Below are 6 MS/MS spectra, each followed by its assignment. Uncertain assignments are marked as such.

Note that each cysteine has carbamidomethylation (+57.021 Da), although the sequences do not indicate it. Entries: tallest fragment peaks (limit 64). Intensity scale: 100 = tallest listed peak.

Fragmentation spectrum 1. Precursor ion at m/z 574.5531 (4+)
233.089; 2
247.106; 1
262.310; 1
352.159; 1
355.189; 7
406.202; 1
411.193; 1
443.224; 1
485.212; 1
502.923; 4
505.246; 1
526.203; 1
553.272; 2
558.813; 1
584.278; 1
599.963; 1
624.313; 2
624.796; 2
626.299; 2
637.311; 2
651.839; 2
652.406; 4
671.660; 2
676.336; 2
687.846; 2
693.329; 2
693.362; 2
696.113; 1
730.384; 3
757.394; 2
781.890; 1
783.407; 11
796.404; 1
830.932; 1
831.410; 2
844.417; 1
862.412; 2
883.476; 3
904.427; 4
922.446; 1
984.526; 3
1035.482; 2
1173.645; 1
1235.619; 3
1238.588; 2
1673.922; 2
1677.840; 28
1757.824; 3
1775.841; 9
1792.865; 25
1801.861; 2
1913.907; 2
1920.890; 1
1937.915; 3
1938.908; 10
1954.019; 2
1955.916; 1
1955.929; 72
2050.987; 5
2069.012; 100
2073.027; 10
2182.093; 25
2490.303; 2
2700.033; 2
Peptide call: none found

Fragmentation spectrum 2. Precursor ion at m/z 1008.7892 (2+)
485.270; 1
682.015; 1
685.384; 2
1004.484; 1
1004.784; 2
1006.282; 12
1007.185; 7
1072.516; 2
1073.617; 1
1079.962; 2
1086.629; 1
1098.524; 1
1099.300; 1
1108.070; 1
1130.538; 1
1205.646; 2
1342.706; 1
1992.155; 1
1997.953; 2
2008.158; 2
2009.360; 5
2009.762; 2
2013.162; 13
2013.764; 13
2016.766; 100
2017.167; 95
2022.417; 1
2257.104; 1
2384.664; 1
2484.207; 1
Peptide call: unidentified

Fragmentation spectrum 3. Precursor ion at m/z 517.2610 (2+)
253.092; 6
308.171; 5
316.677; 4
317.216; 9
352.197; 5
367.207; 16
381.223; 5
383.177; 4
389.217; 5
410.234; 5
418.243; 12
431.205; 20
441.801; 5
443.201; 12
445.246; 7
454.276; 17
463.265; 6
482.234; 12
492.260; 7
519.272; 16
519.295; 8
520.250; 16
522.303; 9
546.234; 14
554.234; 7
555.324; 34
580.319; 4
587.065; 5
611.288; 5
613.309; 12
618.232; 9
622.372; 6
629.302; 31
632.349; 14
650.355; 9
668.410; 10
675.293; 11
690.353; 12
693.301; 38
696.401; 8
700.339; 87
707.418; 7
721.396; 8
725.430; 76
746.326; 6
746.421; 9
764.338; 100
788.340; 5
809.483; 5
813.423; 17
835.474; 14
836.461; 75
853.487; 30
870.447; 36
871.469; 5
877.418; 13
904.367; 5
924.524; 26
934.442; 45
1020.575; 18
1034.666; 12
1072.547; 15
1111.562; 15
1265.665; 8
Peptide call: VGIAFDHM[+15.9949]K, near certain, 98%
Fragment ions: y3-CH4SO = 367.207 | int GIAF = 389.217 | y3 = 431.205 | y4-CH4SO = 482.234 | y4 = 546.234 | y5-CH4SO = 629.302 | y5-H2O = 675.293 | y5 = 693.301 | y6-CH4SO = 700.339 | y6-H2O = 746.326 | y6 = 764.338 | y7-CH4SO = 813.423 | y8-CH4SO = 870.447 | y7 = 877.418 | y8 = 934.442

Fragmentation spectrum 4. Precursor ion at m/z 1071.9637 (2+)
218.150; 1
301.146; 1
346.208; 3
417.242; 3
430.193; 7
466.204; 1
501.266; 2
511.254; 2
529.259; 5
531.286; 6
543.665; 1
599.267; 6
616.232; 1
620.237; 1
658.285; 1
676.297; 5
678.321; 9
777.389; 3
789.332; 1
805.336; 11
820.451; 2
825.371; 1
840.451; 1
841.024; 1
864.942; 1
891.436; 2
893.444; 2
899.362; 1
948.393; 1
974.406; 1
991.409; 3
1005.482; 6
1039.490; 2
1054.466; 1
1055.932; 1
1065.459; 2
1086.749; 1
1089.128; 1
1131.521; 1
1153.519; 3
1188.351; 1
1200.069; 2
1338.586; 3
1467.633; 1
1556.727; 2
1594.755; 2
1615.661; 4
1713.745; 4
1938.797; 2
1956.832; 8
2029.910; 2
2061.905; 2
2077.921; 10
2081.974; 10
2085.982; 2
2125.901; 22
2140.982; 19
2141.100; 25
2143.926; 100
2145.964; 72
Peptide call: unassigned

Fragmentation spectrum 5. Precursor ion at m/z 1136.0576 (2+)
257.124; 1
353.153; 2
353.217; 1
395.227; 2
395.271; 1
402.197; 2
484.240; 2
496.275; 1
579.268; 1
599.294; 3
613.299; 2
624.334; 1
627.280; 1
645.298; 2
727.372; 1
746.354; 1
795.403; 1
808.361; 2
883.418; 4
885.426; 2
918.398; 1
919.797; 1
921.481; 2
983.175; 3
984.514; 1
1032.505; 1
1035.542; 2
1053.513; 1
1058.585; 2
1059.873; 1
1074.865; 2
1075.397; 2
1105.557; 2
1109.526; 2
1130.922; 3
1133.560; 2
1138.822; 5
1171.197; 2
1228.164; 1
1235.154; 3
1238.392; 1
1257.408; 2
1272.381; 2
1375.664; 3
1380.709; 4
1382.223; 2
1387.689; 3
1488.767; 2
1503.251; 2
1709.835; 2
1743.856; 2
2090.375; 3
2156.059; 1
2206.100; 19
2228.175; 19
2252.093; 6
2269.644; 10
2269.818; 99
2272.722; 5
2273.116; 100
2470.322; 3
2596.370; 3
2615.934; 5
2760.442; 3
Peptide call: unassigned

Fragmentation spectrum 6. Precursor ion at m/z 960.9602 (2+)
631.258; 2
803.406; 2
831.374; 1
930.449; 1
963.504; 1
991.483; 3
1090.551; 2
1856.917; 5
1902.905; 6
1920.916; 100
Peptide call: unknown

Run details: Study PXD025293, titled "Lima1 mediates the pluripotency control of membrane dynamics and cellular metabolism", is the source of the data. The sample material stems from Mus musculus. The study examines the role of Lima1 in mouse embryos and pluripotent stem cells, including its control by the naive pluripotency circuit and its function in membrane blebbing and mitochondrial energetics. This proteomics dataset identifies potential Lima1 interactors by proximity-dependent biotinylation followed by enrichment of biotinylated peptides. Proximity-biotinylated lysates (1 mg) digested with LysC/trypsin; biotinylated peptides enriched with anti-biotin antibody beads; C18 Stage tips; nanoElute C18 90 min gradient; timsTOF Pro positive mode PASEF. Proteolysis was carried out with trypsin. Measurements were performed with timsTOF Pro as the instrument. Note that fragments of known charge are reported as if singly charged.